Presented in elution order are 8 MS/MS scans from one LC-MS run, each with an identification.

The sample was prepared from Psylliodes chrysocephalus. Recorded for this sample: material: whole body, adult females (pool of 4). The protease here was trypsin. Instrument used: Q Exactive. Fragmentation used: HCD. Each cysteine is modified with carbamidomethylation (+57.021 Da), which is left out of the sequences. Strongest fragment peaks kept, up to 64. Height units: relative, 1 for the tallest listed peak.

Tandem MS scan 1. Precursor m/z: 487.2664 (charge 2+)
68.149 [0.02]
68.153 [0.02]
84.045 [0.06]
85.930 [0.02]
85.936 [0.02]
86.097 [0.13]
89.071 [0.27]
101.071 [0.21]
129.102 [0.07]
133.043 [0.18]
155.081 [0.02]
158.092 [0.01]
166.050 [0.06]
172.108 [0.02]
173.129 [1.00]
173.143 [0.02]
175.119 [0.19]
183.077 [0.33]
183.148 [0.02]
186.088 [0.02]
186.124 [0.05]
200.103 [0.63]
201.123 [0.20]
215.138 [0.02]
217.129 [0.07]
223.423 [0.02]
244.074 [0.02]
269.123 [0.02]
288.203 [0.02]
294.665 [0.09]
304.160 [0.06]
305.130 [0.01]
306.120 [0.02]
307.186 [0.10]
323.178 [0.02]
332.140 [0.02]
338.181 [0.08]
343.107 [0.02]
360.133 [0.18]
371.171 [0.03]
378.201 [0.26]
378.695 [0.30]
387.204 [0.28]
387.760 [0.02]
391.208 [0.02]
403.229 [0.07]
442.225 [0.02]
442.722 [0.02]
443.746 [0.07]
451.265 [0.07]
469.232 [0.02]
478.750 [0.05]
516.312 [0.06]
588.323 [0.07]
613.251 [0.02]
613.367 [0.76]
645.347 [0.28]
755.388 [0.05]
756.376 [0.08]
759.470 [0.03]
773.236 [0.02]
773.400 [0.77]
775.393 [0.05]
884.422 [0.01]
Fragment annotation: Imm-Q-NH3 84.045, Imm-L/I 86.097, Imm-Q 101.071, y1-NH3 158.092, a2 173.129, y1 175.119, int QG 186.088, b2 201.123, y4²⁺ 294.665, y5²⁺ 323.178, y2 338.181, y6-NH3²⁺ 378.695, y6²⁺ 387.204, y7²⁺ 443.746, y3 451.265, precursor-NH3²⁺ 478.750, y4 588.323, y5 645.347, y6-NH3 756.376, y6 773.400
Best hit: SIQGHLYR, probability 0.99
Elemental formula: C43H68N14O12; Calculated mass: 972.5141 Da; Precursor error: +4.2 ppm; Protein: Uncharacterized protein (PSYICH_LOCUS14928, A0A9P0GMS7)

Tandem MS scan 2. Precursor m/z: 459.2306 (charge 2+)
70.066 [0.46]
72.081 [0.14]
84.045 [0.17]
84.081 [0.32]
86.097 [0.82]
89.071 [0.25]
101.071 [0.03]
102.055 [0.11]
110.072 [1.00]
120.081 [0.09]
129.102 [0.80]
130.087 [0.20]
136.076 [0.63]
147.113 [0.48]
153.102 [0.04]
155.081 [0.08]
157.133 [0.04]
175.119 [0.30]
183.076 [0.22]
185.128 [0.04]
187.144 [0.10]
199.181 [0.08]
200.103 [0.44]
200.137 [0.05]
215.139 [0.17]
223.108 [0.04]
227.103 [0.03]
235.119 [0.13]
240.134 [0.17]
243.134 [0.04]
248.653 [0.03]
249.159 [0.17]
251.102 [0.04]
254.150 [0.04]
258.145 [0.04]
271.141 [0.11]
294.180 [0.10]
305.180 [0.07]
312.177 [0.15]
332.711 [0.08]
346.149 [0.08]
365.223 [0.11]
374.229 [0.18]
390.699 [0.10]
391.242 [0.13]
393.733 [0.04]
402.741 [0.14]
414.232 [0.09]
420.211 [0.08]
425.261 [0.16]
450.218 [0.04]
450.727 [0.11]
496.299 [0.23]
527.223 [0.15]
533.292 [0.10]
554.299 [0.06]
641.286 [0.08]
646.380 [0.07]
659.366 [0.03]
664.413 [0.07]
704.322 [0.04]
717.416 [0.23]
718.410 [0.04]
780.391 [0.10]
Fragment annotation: Imm-P 70.066, Imm-E-H2O 84.045, Imm-K-NH3 84.081, Imm-E 102.055, Imm-H 110.072, Imm-F 120.081, y1-H2O 129.102, y1-NH3 130.087, Imm-Y 136.076, y1 147.113, b2 235.119, y2 294.180, b3-H2O 346.149, y6²⁺ 390.699, precursor-H2O²⁺ 450.218, b4 527.223, y4 554.299, y6 780.391
Best hit: HPEYPFK, probability 0.99
Elemental formula: C45H60N10O11; Calculated mass: 916.4443 Da; Precursor error: +2.6 ppm; Protein: NADP-dependent oxidoreductase domain-containing protein (PSYICH_LOCUS10768, A0A9P0D1Q9)

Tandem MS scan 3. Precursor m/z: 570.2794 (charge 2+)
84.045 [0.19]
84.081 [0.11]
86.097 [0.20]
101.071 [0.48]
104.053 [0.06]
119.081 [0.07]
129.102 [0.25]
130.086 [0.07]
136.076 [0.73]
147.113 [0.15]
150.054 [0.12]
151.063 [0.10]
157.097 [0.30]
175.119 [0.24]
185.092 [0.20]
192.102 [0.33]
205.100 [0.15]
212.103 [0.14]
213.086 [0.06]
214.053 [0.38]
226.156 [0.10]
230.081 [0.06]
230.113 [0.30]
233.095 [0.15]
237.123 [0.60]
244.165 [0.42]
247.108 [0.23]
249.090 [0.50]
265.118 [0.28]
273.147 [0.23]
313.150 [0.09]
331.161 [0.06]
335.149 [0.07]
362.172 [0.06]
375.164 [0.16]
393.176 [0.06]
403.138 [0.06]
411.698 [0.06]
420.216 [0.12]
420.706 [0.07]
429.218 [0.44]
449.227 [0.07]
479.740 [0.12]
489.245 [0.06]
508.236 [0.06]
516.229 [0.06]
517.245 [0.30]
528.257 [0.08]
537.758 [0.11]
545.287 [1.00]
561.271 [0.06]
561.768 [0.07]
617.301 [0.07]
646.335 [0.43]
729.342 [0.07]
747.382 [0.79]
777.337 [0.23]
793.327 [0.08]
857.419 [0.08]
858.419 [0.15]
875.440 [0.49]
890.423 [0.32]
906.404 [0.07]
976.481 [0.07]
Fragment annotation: Imm-Q-NH3 84.045, Imm-L/I 86.097, Imm-Q 101.071, Imm-Y 136.076, y1 175.119, int TQ-H2O 212.103, int TQ 230.113, a2 237.123, b2-H2O 247.108, b2 265.118, y4²⁺ 273.147, int TQT-H2O 313.150, int TQT 331.161, y2 335.149, b3-H2O 375.164, b3 393.176, y7-H2O²⁺ 429.218, y8-H2O²⁺ 479.740, y4-NH3 528.257, y4 545.287, precursor-H2O²⁺ 561.271, precursor-NH3²⁺ 561.768, y5 646.335, y6 747.382, y7-NH3 858.419, y7 875.440, y8 976.481
Best hit: YTQTTPLCR, probability 0.99
Elemental formula: C48H78N14O16S; Calculated mass: 1138.5441 Da; Precursor error: +0.1 ppm; Protein: glutathione transferase (PSYICH_LOCUS2917, A0A9P0CLF4)
Probably mixed in: TM[Oxidation]ICQNMPK [z=2] - y1 147.113, y2 244.165, b2 249.090, b3 362.172, y4 489.245, y6 777.337, y7 890.423

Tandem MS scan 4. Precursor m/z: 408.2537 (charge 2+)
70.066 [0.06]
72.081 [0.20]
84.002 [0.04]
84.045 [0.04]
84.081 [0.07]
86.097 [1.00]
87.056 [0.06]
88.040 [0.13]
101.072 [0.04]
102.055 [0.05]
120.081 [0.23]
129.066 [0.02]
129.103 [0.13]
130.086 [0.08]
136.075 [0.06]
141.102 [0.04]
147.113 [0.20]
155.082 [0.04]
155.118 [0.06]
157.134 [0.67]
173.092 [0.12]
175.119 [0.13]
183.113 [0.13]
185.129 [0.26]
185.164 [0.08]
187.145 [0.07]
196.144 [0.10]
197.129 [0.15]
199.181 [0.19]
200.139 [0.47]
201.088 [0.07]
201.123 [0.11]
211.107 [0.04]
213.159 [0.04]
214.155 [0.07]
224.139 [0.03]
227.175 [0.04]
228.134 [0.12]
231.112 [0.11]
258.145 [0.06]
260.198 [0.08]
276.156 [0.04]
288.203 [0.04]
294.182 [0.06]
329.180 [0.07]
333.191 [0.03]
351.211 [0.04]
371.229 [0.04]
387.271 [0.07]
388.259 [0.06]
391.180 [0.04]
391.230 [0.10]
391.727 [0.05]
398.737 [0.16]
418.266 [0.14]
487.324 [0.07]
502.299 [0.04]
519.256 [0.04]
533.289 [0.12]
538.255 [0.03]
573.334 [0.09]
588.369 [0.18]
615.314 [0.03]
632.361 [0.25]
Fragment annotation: Imm-V 72.081, Imm-Q-NH3 84.045, Imm-K-NH3 84.081, Imm-L/I 86.097, a1 87.056, Imm-Q 101.072, y1-H2O 129.103, y1-NH3 130.086, y1 147.113, a2 200.139, b2-NH3 211.107, b2 228.134, y2 260.198, b3 329.180, y3-NH3 371.229, y3 388.259, y4 487.324, y5 588.369
Best hit: NLTVQLK, probability 0.98
Elemental formula: C36H66N10O11; Calculated mass: 814.4913 Da; Precursor error: +2.0 ppm; Protein: Cytochrome P450 (PSYICH_LOCUS11538, A0A9P0GI74)

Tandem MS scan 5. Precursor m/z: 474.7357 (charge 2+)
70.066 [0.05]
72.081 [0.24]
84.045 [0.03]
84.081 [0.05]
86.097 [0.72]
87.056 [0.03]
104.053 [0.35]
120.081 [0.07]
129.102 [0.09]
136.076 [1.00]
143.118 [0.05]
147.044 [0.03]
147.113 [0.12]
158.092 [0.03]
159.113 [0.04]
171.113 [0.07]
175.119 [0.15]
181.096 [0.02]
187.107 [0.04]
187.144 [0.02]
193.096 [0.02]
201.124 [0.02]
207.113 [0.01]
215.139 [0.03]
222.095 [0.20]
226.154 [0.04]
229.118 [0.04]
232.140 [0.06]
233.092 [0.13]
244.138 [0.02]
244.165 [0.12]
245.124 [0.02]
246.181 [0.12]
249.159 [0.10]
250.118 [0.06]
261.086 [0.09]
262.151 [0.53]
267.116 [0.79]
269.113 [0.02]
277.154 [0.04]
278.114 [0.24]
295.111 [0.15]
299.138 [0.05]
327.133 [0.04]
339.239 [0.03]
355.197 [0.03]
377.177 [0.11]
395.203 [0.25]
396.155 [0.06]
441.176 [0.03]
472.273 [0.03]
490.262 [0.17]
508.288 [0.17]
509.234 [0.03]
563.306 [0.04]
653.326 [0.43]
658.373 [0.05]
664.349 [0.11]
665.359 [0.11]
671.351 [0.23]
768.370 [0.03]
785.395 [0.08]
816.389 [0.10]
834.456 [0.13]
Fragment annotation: Imm-L/I 86.097, Imm-N 87.056, Imm-Y 136.076, y1-NH3 158.092, y1 175.119, y2 232.140, a2 250.118, b2-NH3 261.086, b2 278.114, y3 395.203, b3 441.176, y4 508.288, y5 671.351, y6-NH3 768.370, y6 785.395
Best hit: YNYLYGR, probability 0.90
Elemental formula: C45H61N11O12; Calculated mass: 947.4501 Da; Precursor error: +7.1 ppm; Protein: Uncharacterized protein (PSYICH_LOCUS8423, A0A9P0GF62)

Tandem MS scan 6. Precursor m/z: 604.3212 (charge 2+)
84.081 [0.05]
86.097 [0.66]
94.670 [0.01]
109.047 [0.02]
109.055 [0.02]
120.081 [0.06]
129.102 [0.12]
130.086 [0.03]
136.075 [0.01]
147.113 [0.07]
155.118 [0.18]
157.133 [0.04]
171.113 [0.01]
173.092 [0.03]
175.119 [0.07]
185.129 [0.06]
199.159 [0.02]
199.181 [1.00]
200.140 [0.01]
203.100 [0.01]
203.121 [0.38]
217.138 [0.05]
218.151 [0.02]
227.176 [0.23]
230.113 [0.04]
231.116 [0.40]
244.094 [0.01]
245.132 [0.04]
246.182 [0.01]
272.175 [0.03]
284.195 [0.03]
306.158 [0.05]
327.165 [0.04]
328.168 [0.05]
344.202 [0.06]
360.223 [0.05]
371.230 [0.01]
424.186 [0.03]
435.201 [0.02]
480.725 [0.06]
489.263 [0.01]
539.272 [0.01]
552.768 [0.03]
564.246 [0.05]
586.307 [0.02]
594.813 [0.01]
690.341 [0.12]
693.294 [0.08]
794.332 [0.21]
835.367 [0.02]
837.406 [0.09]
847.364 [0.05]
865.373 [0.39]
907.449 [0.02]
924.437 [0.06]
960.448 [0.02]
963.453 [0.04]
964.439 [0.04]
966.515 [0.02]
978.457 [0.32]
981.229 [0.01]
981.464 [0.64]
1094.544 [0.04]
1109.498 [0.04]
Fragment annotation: Imm-K-NH3 84.081, Imm-L/I 86.097, Imm-F 120.081, y1-H2O 129.102, y1-NH3 130.086, y1 147.113, int IG 171.113, a2 199.181, b2 227.176, int NE 244.094, y2 246.182, b3 284.195, y3 360.223, b4 371.230, y4 489.263, y10-NH3²⁺ 539.272, y6 690.341, y7 837.406, y8 924.437, y9-H2O 963.453, y9-NH3 964.439, y9 981.464, y10 1094.544
Best hit: LIGSFSNENVK, probability 0.99
Elemental formula: C53H86N14O18; Calculated mass: 1206.6245 Da; Precursor error: +2.8 ppm; Protein: MICOS complex subunit MIC13 (PSYICH_LOCUS7788, A0A9P0GE48)
Probably mixed in: VMIATEEEMR [z=2] - y1 175.119, b2 231.116, y2 306.158, b3 344.202, y3 435.201, y4 564.246, y6 794.332, y7 865.373, y8 978.457, y9 1109.498

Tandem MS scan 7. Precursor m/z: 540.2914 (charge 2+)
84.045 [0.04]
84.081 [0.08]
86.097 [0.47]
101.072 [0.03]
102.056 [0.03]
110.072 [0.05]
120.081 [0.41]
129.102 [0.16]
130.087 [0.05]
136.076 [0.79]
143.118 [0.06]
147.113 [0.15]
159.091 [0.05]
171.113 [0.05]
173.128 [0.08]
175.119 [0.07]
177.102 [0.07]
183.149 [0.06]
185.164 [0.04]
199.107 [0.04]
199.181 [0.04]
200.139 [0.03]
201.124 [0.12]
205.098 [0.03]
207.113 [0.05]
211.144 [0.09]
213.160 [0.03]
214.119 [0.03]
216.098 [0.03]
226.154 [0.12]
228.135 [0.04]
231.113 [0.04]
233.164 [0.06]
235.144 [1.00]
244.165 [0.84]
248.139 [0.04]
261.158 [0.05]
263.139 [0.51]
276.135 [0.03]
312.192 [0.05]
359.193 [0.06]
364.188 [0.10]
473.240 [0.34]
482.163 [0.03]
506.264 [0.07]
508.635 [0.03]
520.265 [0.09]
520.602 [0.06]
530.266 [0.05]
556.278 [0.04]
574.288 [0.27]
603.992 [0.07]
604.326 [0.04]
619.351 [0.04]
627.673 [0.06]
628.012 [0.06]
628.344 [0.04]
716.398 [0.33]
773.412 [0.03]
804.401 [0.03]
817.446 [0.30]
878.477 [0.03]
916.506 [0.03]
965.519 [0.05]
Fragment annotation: Imm-K-NH3 84.081, Imm-L/I 86.097, Imm-F 120.081, y1-H2O 129.102, y1-NH3 130.087, Imm-Y 136.076, y1 147.113, int TP-CO 171.113, int VT-CO 173.128, int PL-CO 183.149, int TP 199.107, int VT 201.124, int PL 211.144, y2-H2O 226.154, int LF-CO 233.164, a2 235.144, y2 244.165, int LF 261.158, b2 263.139, int TPL 312.192, y3 359.193, b3 364.188, int PLFD 473.240, y4 506.264, y5 619.351, y6 716.398, y7 817.446, y8 916.506
Best hit: YVTPLFDPK, probability 0.99
Elemental formula: C53H78N10O14; Calculated mass: 1078.5699 Da; Precursor error: -1.5 ppm; Protein: Peptidase M16C associated domain-containing protein (PSYICH_LOCUS8755, A0A9P0CYU9)

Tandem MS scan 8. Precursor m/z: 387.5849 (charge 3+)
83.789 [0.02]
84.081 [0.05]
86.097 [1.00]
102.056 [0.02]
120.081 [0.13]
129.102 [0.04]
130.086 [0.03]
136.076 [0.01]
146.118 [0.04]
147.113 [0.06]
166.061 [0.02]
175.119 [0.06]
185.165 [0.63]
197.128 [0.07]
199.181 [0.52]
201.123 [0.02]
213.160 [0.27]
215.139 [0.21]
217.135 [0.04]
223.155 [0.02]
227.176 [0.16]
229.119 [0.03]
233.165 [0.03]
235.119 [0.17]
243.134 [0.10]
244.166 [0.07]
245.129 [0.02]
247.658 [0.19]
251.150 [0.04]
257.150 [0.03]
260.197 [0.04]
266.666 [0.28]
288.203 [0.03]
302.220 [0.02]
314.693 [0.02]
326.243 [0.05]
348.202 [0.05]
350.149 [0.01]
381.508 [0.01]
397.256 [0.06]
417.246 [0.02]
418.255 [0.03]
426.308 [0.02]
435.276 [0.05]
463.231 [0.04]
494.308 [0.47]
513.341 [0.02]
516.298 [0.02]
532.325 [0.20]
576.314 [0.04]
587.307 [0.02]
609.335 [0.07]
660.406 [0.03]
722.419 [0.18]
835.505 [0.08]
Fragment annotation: Imm-K-NH3 84.081, Imm-L/I 86.097, y1-H2O 129.102, y1-NH3 130.086, y1 147.113, a2 185.165, int II-CO 199.181, int ID-CO 201.123, b2 213.160, int HI-CO 223.155, int II 227.176, int ID 229.119, int PH 235.119, y4²⁺ 247.658, int HI 251.150, y2 260.197, b3 326.243, int PHI 348.202, y3 397.256, y7²⁺ 418.255, int IDPH 463.231, y4 494.308, y5 609.335, y6 722.419, y7 835.505
Best hit: LVIIIDPHIK, probability 0.99
Elemental formula: C56H97N13O13; Calculated mass: 1159.7329 Da; Precursor error: -0.0 ppm; Protein: Glucosidase II subunit alpha (PSYICH_LOCUS15423, A0A9P0GMK9)